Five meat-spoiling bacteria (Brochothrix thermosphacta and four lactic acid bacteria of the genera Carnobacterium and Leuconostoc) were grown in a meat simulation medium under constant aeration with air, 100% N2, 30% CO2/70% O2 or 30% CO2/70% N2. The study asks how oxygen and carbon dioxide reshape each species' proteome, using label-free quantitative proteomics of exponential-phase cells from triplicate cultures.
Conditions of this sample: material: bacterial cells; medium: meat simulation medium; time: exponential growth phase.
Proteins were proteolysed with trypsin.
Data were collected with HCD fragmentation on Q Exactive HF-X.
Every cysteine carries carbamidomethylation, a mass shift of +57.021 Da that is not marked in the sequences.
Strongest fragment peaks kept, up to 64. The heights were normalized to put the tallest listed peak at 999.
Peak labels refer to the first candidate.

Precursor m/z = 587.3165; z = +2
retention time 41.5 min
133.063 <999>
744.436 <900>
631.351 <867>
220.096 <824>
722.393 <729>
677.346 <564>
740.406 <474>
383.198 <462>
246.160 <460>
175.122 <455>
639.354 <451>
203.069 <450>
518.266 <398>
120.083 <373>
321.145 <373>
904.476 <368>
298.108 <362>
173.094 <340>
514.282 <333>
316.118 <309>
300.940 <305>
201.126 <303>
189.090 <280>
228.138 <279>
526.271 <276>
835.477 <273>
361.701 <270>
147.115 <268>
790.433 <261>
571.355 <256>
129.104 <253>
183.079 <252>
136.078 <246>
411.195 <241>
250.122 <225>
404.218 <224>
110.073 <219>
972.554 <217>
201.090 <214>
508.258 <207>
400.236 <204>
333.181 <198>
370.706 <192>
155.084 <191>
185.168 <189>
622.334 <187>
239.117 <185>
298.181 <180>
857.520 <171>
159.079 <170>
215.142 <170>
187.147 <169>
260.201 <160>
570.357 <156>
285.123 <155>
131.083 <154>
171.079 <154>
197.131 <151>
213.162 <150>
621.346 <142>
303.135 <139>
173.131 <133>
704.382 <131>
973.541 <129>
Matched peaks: 110.073: H immonium, 133.063: y1, 203.069: y2-NH3, 220.096: y2, 239.117: b2, 303.135: y3-H2O, 321.145: y3, 361.701: b7-H2O++, 370.706: b7++, 508.258: b5-H2O, 526.271: b5, 621.346: b6-H2O, 639.354: b6, 722.393: b7-H2O, 740.406: b7, 835.477: b8-H2O
What it could be:
1. HTTSVLTITSN	99%
Chemical formula: C49H84N14O19
Monoisotopic mass: 1172.6037 Da
Precursor mass error: +12.5 ppm
Peptide ends: one end was not made by the enzyme